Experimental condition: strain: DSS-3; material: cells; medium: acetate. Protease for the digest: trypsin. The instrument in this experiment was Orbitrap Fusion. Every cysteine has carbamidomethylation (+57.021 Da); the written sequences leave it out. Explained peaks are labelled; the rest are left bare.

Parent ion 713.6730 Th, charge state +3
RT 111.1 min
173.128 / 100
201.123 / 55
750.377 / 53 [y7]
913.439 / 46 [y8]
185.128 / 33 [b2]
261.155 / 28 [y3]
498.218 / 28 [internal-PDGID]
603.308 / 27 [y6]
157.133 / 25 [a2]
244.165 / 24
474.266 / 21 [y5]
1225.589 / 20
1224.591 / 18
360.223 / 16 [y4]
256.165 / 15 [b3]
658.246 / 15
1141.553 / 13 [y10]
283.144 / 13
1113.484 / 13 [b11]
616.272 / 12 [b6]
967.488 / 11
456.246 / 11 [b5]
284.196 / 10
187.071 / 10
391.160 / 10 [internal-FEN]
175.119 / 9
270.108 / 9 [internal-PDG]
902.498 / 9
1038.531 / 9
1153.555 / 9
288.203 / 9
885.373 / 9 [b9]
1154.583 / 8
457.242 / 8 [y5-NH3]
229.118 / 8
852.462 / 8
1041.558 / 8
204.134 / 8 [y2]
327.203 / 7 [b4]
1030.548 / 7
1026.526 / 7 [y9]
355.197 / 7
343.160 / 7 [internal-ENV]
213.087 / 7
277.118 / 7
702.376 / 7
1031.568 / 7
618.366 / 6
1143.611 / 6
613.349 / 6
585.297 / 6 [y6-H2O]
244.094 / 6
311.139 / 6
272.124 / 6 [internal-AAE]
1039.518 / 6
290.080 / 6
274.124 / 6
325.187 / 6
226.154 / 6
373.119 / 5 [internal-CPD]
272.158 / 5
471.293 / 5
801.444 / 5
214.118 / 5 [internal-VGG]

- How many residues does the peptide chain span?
  Length: 20 residues.

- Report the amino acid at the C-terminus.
  That is lysine (K).

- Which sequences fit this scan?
  ALAAECPDGIDIYFENVGGK
P(correct): 99%
Next best: none found
Probably co-isolated: SIADADSFFNLPK (2+), giving 201.123 b2, 244.165 y2, 272.158 b3, 471.293 y4, 852.462 y7, 967.488 y8, 1153.555 y10, 1224.591 y11